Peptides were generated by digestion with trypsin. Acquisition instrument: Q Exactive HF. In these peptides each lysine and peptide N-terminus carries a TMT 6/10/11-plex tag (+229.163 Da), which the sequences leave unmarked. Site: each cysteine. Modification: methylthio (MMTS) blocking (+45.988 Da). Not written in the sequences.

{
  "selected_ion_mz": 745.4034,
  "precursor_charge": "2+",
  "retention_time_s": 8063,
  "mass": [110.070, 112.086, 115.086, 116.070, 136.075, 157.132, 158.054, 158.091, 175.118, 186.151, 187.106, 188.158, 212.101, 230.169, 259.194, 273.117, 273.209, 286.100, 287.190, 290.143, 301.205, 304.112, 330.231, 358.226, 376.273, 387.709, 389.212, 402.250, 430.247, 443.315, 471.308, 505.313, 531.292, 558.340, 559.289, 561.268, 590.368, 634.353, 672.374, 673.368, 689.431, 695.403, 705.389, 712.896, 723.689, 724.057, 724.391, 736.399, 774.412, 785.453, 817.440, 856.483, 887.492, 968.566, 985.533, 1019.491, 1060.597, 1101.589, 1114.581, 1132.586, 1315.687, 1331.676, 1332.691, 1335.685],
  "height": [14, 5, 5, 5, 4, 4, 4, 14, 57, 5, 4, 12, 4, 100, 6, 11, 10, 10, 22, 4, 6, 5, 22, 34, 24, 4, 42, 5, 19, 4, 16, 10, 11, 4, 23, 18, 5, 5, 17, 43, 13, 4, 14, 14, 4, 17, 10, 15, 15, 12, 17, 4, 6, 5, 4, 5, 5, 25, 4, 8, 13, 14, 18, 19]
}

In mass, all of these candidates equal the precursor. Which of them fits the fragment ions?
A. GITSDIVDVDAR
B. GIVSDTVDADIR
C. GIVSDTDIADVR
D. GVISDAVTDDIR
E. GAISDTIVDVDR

The answer is E. How many b and y ions does each candidate match? 3 for A, 3 for B, 5 for C, 3 for D and 15 for E.

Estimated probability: 99%
Peak annotations: 175.118: y1 | 290.143: y2 | 389.212: y3 | 817.440: y7 | 1019.491: y9 | 1132.586: y10 | 287.190: b1 | 358.226: b2 | 471.308: b3 | 558.340: b4 | 673.368: b5 | 774.412: b6 | 887.492: b7 | 1101.589: b9 | 1315.687: b11 | 158.091: y1-NH3 | 273.117: y2-NH3 | 968.566: b8-H2O | 259.194: a1 | 330.231: a2 | 443.315: a3 | 736.399: precursor-H2O^2 | 286.100: internal SDT-H2O | 304.112: internal SDT | 112.086: imm R-NH3 | 230.169: whole tag
Probably co-isolated: AEELLAEEK, 2+, precursor 745.42. Ions: 376.273: y1 | 430.247: b2 | 505.313: y2 | 559.289: b3 | 634.353: y3 | 672.374: b4 | 705.389: y4 | 785.453: b5 | 985.533: b7 | 1060.597: y7 | 1114.581: b8